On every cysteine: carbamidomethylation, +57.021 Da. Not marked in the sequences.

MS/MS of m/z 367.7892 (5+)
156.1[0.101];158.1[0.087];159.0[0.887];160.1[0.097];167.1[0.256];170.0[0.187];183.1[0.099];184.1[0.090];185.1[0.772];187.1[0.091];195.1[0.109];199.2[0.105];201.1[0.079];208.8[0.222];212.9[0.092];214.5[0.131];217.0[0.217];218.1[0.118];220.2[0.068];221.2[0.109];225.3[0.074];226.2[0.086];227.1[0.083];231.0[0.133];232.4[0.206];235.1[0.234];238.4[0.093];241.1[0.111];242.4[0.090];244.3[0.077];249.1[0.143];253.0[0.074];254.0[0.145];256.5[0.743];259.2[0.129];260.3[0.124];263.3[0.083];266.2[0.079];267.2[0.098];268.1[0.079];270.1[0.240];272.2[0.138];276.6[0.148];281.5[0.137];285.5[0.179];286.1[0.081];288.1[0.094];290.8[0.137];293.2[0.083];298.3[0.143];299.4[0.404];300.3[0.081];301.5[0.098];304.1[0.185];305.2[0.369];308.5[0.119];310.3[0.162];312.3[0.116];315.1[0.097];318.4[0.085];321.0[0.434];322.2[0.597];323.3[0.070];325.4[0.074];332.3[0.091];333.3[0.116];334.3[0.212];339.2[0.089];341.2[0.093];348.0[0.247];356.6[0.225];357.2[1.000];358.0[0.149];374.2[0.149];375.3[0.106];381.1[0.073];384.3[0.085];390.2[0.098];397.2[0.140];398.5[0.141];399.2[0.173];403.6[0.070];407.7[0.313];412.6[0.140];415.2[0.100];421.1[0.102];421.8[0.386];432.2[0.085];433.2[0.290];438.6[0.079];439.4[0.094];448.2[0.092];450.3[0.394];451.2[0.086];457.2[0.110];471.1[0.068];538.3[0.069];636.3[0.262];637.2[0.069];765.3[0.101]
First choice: R(+10.01)R(+10.01)K(+8.01)EDEVEEWQHR(+10.01) (prob. 0.99)
Formula: C51[13C]24H117N13[15N]14O25
Precursor mass error: -0.4 ppm
Bond coverage: 8 of 12
Taxon: Homo sapiens
Neutral mass: 1833.910 Da
Stretches of unproven order: K3-D5, V7-E8
Identified fragments: imm(W) = 159.0, y1 = 185.1, a2 = 305.2, y2 = 322.2, b2 = 333.3, b5 2+ = 357.2, b6 2+ = 421.8, y3 = 450.3, y3 13C = 451.2, y4 = 636.3, y4 13C = 637.2, y5 = 765.3

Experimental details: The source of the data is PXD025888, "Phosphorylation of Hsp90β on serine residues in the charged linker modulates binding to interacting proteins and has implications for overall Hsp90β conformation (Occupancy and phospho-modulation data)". The sample analysed here came from Homo sapiens. Note that the instrument was Orbitrap Fusion. The fragment scans are low resolution (about ±0.5 m/z).